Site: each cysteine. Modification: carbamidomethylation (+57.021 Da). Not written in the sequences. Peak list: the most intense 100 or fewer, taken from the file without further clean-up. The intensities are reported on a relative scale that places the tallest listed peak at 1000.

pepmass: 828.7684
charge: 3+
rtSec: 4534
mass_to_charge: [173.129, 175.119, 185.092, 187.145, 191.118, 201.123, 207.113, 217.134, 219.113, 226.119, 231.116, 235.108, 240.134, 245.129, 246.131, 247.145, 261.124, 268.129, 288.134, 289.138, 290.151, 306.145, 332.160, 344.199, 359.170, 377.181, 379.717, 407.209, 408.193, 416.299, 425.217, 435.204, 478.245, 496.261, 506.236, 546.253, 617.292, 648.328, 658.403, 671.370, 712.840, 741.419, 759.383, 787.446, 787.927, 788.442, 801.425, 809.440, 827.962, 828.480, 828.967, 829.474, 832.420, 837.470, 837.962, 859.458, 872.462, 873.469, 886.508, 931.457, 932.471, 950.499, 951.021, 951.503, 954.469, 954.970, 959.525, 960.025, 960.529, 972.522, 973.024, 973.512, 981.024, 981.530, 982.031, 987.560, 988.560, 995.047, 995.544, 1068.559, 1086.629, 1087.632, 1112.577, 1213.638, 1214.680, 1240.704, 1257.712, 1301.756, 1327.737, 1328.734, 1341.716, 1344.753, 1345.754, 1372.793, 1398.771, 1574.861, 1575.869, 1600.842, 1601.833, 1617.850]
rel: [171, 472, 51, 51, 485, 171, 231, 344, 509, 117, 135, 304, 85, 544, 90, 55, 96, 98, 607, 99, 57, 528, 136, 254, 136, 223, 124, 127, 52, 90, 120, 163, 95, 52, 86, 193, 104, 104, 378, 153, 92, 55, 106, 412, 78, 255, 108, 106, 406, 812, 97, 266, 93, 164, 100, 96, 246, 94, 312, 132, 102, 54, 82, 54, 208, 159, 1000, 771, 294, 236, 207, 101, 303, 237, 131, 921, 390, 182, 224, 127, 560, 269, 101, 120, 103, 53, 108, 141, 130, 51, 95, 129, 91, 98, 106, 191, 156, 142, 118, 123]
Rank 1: FASFAPFVSDASK(carb)VTVEGNALKR (65%)
Measured neutral mass: 2483.283 Da
Fragment assignments: {"173.129": "int(VT-CO)", "175.119": "y(1)", "191.118": "a(2)", "201.123": "int(VT)", "207.113": "int(SF-CO)", "217.134": "int(PF-CO)", "219.113": "b(2)", "235.108": "int(SF)", "245.129": "int(PF)", "246.131": "int(PF) M+1", "247.145": "int(FV)", "288.134": "b(3)-H2O", "289.138": "b(3)-H2O M+1", "306.145": "b(3)", "344.199": "int(PFV)", "377.181": "int(ASFA)", "416.299": "y(3)", "435.204": "b(4)-H2O", "506.236": "b(5)-H2O", "546.253": "int(PFVSD)", "617.292": "int(PFVSDA)", "658.403": "y(6)", "787.446": "y(7)", "809.440": "y(15) 2+", "886.508": "y(8)", "954.469": "b(9)", "972.522": "y(18)-NH3 2+", "973.024": "y(18)-NH3 2+ M+1", "981.024": "y(18) 2+", "981.530": "y(18) 2+ M+1", "982.031": "y(18) 2+ M+2", "987.560": "y(9)", "988.560": "y(9) M+1", "1086.629": "y(10)", "1087.632": "y(10) M+1", "1240.704": "y(11)-NH3", "1257.712": "y(11)", "1327.737": "y(12)-NH3", "1328.734": "y(12)-NH3 M+1", "1344.753": "y(12)", "1345.754": "y(12) M+1", "1398.771": "y(13)-NH3", "1600.842": "y(15)-NH3", "1601.833": "y(15)-NH3 M+1", "1617.850": "y(15)"}

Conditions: Source species: Dreissena polymorpha. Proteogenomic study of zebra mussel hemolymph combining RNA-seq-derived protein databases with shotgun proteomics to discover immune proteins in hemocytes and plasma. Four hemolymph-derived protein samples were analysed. Cleavage enzyme: trypsin. The data come from Q Exactive.